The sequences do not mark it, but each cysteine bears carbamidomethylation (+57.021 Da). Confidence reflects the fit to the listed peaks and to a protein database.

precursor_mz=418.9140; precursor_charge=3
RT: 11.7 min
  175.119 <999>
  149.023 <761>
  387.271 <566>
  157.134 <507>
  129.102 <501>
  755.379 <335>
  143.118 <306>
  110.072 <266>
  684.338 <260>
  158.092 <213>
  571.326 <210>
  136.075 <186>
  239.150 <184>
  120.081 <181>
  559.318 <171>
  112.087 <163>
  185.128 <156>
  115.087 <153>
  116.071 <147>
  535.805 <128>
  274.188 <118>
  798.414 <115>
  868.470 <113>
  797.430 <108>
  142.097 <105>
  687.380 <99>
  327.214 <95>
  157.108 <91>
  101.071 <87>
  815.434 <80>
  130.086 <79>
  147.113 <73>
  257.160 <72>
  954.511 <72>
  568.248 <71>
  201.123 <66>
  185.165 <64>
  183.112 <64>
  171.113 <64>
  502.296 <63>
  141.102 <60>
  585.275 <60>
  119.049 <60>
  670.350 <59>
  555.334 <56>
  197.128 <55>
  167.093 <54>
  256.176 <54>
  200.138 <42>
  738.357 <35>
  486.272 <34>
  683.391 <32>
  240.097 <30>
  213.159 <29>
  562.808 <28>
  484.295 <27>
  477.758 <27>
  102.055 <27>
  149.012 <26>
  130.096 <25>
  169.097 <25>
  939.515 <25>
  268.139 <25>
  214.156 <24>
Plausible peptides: {"LAVRQQGDLVR": "99%"}
Calculated mass: 1253.7204 Da
Mass error: -0.2 ppm
Share of listed intensity explained: 55%
Bonds covered: 10 of 10
Organism: Homo sapiens
Neutral mass: 1253.720 Da
Fragment assignments:
  175.119 <999> (y1)
  149.023 <761> (n/a)
  387.271 <566> (y3)
  157.134 <507> (a2)
  129.102 <501> (n/a)
  755.379 <335> (n/a)
  143.118 <306> (int(AV-CO))
  110.072 <266> (n/a)
  684.338 <260> (n/a)
  158.092 <213> (y1-NH3)
  571.326 <210> (y10++)
  136.075 <186> (n/a)
  239.150 <184> (n/a)
  120.081 <181> (n/a)
  559.318 <171> (y5)
  112.087 <163> (imm(R-NH3))
  185.128 <156> (b2)
  115.087 <153> (n/a)
  116.071 <147> (n/a)
  535.805 <128> (y9++)
  274.188 <118> (y2)
  798.414 <115> (y7-NH3)
  868.470 <113> (b8)
  797.430 <108> (y7-H2O)
  142.097 <105> (n/a)
  687.380 <99> (y6)
  327.214 <95> (int(AVR))
  157.108 <91> (y1-H2O)
  101.071 <87> (imm(Q))
  815.434 <80> (y7)
  130.086 <79> (n/a)
  147.113 <73> (n/a)
  257.160 <72> (y2-NH3)
  954.511 <72> (y8-NH3)
  568.248 <71> (n/a)
  201.123 <66> (n/a)
  185.165 <64> (int(LV-CO))
  183.112 <64> (n/a)
  171.113 <64> (int(AV))
  502.296 <63> (y4)
  141.102 <60> (n/a)
  585.275 <60> (n/a)
  119.049 <60> (n/a)
  670.350 <59> (y6-NH3)
  555.334 <56> (n/a)
  197.128 <55> (n/a)
  167.093 <54> (n/a)
  256.176 <54> (y2-H2O)
  200.138 <42> (n/a)
  738.357 <35> (n/a)
  486.272 <34> (y8++)
  683.391 <32> (n/a)
  240.097 <30> (n/a)
  213.159 <29> (int(LV))
  562.808 <28> (y10-NH3++)
  484.295 <27> (y4-H2O)
  477.758 <27> (y8-NH3++)
  102.055 <27> (n/a)
  149.012 <26> (n/a)
  130.096 <25> (n/a)
  169.097 <25> (n/a)
  939.515 <25> (n/a)
  268.139 <25> (n/a)
  214.156 <24> (n/a)

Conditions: Sample source (organism): Homo sapiens. Digest: trypsin. Fragmentation technique: HCD.